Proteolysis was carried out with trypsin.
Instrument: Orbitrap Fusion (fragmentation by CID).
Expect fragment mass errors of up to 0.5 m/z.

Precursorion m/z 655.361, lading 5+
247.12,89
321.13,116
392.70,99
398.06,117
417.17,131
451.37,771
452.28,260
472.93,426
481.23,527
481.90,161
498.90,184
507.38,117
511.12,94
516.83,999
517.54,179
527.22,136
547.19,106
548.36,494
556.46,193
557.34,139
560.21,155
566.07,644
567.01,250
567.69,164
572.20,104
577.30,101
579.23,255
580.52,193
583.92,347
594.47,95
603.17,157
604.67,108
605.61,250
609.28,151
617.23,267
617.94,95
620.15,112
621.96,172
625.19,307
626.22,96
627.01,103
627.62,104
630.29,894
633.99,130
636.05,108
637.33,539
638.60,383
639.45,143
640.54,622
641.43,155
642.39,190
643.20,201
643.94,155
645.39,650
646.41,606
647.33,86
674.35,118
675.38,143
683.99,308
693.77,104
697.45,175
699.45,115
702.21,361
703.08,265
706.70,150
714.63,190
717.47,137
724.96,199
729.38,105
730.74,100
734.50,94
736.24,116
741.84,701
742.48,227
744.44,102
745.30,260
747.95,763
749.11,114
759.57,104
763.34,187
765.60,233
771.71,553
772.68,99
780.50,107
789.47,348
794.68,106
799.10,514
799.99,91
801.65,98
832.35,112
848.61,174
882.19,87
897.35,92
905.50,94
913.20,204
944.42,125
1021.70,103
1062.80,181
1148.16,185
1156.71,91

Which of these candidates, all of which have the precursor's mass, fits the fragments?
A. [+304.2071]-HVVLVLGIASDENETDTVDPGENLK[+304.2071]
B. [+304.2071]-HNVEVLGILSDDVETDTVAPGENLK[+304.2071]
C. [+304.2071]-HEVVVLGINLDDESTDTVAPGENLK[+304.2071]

It is B, [+304.2071]-HNVEVLGILSDDVETDTVAPGENLK[+304.2071].

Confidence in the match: 0.99
Assignments: [(451.37, "y1+"), (516.83, "y7++"), (789.47, "y12++"), (556.46, "b2+"), (498.90, "b6++"), (583.92, "b8++"), (640.54, "b9++"), (683.99, "b10++"), (799.10, "b12++"), (848.61, "b13++"), (913.20, "b14++"), (1156.71, "b19++"), (637.33, "b3-H2O+"), (452.28, "y1+ iso1")]